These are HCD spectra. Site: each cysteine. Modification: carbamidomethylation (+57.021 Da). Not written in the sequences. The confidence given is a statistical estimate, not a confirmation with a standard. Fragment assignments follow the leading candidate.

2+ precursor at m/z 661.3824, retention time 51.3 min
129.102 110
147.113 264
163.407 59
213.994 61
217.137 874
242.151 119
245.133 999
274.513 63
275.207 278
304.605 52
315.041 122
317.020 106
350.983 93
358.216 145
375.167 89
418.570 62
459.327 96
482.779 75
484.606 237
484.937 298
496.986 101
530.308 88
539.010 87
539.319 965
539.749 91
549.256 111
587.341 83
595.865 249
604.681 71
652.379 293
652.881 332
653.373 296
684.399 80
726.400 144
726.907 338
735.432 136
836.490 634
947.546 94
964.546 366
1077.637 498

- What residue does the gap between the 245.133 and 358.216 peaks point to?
  The spacing comes out at 113.083. That corresponds to leucine or isoleucine (L/I), residue mass 113.084.

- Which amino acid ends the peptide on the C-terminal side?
  That is lysine (K).

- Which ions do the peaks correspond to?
  * 147.113 = y1 +K
* 275.207 = y2 +K
* 459.327 = y4 +AI
* 735.432 = y6 +FE
* 836.490 = y7 +T
* 964.546 = y8 +Q
* 482.779 = y8 2+
* 1077.637 = y9 +L
* 539.319 = y9 2+
* 595.865 = y10 2+ +L
* 245.133 = b2 +ML
* 358.216 = b3 +L
* 129.102 = y1-H2O
* 530.308 = y9-H2O 2+
* 587.341 = y10-NH3 2+
* 217.137 = a2
* 652.379 = precursor-H2O 2+
* 242.151 = int LQ
* 652.881 = precursor-H2O 2+ isotope

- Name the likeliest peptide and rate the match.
  MLLQTFEAIKK
Confidence: high, 99%

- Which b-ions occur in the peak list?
  b2 and b3.